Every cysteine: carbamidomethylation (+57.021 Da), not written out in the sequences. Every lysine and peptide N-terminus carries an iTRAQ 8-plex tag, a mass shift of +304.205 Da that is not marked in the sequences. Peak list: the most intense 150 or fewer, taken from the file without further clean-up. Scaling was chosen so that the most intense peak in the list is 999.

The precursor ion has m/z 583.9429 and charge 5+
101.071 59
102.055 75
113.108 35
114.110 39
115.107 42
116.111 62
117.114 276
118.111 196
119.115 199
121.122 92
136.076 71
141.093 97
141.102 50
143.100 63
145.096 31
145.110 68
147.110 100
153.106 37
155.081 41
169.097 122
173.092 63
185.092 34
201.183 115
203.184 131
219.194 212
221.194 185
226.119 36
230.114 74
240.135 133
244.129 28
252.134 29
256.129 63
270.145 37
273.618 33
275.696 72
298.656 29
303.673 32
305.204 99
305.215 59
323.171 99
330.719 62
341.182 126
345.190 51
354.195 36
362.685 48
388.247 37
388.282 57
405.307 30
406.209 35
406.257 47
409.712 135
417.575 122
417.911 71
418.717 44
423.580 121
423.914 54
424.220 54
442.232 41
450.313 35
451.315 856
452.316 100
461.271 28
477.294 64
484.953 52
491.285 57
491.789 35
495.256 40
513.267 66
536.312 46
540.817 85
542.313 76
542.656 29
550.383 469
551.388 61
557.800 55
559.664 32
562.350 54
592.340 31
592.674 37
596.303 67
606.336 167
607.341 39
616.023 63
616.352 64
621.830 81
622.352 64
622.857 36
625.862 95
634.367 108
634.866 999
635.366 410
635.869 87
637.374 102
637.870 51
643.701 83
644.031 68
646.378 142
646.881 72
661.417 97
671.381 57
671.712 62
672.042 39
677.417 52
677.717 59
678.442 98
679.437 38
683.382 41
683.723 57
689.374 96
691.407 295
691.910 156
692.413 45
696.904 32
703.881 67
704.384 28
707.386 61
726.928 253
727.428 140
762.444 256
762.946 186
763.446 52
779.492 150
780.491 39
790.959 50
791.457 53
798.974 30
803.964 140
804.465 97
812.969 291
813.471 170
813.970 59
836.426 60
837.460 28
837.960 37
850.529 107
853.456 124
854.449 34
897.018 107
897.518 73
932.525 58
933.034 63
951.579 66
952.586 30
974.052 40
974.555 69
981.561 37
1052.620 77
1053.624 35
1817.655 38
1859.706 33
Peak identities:
y1 +K 451.315
y2 +V 550.383
y2++ 275.696
y3 +Q 678.442
y4 +T 779.492
y5 +A 850.529
y6 +T 951.579
y7 +T 1052.620
y10++ +PAA 646.378
y11++ +T 696.904
b1 +T 406.257
b2 +A 477.294
b3 +E 606.336
b4 +T 707.386
b5 +E 836.426
b6++ +K 634.866
b7++ +I 691.407
b8++ +A 726.928
b9++ +A 762.444
b10++ +T 812.969
b12++ +PA 897.018
b13++ +A 932.525
y3-NH3 661.417
y10-H2O++ 637.374
b4-H2O 689.374
b6-H2O++ 625.862
b10-H2O++ 803.964
b14-H2O++ 974.052
b14-NH3++ 974.555
PA-CO internal 141.102
AT-CO internal 145.096
AT-H2O internal 155.081
PA internal 169.097
AT internal 173.092
AAT-H2O internal 226.119
TQ internal 230.114
PAA internal 240.135
AAT internal 244.129
ATP-H2O internal 252.134
ATP internal 270.145
AATP internal 341.182
PAATT internal 442.232
PAATTA internal 513.267
EK internal 562.350
Imm-Q 101.071
Imm-E 102.055
cleaved tag 305.215
tag reporter 113.108
tag reporter 114.110
tag reporter 115.107
tag reporter 116.111
tag reporter 117.114
tag reporter 118.111
tag reporter 119.115
tag reporter 121.122
y1 13C 452.316
y2 13C 551.388
b3 13C 607.341
b6++ 13C 635.366
b6++ 13C2 635.869
y10-H2O++ 13C 637.870
y10++ 13C 646.881
y3 13C 679.437
b7++ 13C 691.910
b7++ 13C2 692.413
b8++ 13C 727.428
b9++ 13C 762.946
b9++ 13C2 763.446
y4 13C 780.491
b10-H2O++ 13C 804.465
b10++ 13C 813.471
b10++ 13C2 813.970
b12++ 13C 897.518
b13++ 13C 933.034
y6 13C 952.586
y7 13C 1053.624
Peptide: TAETEKIAATPAATTATQVK [high]
Mods: only the fixed ones; Molecular formula: C106[13C]21H219N32[15N]3O41; Monoisotopic mass: 2914.6743 Da; Precursor error: +1.3 ppm; Explained intensity: 67%; Bond coverage: 18 of 19; Stretches of unproven order: P11-A12

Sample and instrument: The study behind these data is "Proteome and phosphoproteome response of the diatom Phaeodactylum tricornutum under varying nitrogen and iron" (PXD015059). The sample originates from Phaeodactylum tricornutum. Recorded for this sample: material: cells; fraction: fraction 3. Spectrometer: LTQ Orbitrap Velos.